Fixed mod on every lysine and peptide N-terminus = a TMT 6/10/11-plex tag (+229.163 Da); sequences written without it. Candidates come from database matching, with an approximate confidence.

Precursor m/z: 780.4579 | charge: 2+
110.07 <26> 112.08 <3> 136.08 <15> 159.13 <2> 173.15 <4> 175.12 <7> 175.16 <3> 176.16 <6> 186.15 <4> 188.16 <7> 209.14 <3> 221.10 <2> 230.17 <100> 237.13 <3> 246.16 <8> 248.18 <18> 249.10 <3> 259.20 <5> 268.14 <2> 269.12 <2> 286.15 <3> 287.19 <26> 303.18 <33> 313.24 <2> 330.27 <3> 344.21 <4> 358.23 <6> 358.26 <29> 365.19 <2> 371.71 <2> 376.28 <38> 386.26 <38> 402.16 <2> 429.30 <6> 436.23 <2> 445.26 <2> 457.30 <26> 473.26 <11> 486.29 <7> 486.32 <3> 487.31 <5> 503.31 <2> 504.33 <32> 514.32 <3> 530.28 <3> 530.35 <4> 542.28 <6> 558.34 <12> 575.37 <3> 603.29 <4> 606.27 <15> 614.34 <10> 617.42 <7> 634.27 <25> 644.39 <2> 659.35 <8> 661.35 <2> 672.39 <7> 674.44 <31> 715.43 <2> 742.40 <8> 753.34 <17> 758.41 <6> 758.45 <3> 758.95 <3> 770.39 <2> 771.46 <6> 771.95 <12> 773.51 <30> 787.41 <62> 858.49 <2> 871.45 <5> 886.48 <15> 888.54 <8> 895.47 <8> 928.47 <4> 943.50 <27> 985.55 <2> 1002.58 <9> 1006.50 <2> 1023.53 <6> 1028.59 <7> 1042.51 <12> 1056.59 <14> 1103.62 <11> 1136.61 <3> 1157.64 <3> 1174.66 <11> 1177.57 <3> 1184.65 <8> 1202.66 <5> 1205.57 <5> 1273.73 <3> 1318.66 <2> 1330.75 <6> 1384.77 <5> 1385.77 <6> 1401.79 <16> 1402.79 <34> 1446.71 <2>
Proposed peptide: GVATNDVGIQK
Estimated confidence: secure, 99%
Modified residues: only the fixed ones
Calculated monoisotopic mass: 1558.9085 Da
Error: -4.6 ppm
Matched intensity: 58%
Backbone bonds with an ion: 10 of 10
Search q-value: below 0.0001
Observed mass: 1558.901 Da
Labelled peaks: 230.17 is intact tag; 259.20 is a1; 287.19 is b1; 358.26 is a2; 376.28 is y1; 386.26 is b2; 402.16 is internal ATND; 429.30 is a3; 457.30 is b3; 486.32 is y2-H2O; 487.31 is y2-NH3; 504.33 is y2; 530.35 is a4; 558.34 is b4; 617.42 is y3; 644.39 is a5; 672.39 is b5; 674.44 is y4; 770.39 is b6-NH3; 771.46 is prec-H2O++; 771.95 is prec-NH3++; 773.51 is y5; 787.41 is b6; 858.49 is a7; 886.48 is b7; 888.54 is y6; 943.50 is b8; 985.55 is y7-NH3; 1002.58 is y7; 1028.59 is a9; 1056.59 is b9; 1103.62 is y8; 1157.64 is y9-NH3; 1174.66 is y9; 1184.65 is b10; 1273.73 is y10

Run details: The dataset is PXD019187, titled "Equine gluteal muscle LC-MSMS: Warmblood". Species: Equus caballus. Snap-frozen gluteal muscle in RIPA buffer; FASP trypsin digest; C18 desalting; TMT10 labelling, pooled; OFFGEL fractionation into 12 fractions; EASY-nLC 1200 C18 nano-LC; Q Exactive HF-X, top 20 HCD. Experimental condition: strain: Warmblood; material: gluteus medius muscle; mixed groups: myofibrillar myopathy and control horses in one TMT10 set; extract: RIPA buffer protein extract, tryptic peptides. The peptides result from digestion with trypsin.